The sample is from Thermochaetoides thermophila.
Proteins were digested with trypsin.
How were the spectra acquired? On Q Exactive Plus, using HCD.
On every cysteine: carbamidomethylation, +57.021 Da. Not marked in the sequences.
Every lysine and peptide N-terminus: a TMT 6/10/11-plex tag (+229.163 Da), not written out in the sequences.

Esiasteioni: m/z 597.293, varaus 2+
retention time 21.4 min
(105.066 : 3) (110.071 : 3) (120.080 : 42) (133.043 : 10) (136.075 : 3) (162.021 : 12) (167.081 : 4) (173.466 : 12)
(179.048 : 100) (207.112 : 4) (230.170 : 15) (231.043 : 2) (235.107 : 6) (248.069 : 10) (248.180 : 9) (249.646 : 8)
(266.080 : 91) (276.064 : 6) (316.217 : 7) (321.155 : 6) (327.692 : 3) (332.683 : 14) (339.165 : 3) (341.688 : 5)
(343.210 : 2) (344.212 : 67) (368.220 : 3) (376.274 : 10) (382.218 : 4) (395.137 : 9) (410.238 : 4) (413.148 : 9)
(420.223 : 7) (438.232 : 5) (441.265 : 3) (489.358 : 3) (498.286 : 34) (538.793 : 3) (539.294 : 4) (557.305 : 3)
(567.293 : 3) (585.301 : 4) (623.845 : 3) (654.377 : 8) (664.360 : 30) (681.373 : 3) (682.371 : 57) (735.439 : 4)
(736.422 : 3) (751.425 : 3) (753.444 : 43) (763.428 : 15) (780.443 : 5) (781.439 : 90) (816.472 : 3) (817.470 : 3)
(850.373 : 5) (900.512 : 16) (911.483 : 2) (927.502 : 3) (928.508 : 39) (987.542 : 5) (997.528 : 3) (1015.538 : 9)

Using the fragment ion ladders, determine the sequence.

The precursor is at m/z 597.293, its charge is 2+, and its neutral mass is 1192.571 Da.

y series, read from the C-terminus, beginning at water plus a proton (19.018):
y1 179.048: +160.030 = C(+57.02)
y2 266.080: +87.032 = S
y3 413.148: +147.068 = F
y? 850.373: +437.225 = a stretch that the mass alone does not identify
Delta mass, final y ion to intact peptide (MH+): 343.21 = N with the terminal +229.16

For the b series, read from the N-terminus and start from a proton (1.007):
b1 344.212: +343.205 = N with the terminal +229.16
b2 441.265: +97.053 = P
b3 498.286: +57.021 = G
b5 682.371: +184.085 = a gap that may be P + S (this step gives no order)
b6 781.439: +99.068 = V
b7 928.508: +147.069 = F
b8 1015.538: +87.030 = S
Beyond the last b ion, up to the whole peptide (MH+, less water): 160.03 = C(+57.02)

Together the steps give NPG[gap 184.085]VFSC, with each open stretch written as its mass.

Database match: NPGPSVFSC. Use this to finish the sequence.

184.085 = PS (calculated 184.085)
Calculated mass 1192.575 Da; observed 1192.571 Da.

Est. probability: 99%
Peak annotations: imm F at 120.080, imm C(cam) at 133.043, y1 at 179.048, int(FS-28) at 207.112, whole tag at 230.170, int(FS) at 235.107, y2-18 at 248.069, y2 at 266.080, a1 at 316.217, int(PGPS) at 339.165, b1 at 344.212, y3-18 at 395.137, y3 at 413.148, int(PGPSV) at 438.232, b2 at 441.265, b3 at 498.286, int(PGPSVF) at 585.301, a5 at 654.377, b5-18 at 664.360, b5 at 682.371, a6 at 753.444, b6-18 at 763.428, b6 at 781.439, y8 at 850.373, a7 at 900.512, b7-17 at 911.483, b7 at 928.508, a8 at 987.542, b8-18 at 997.528, b8 at 1015.538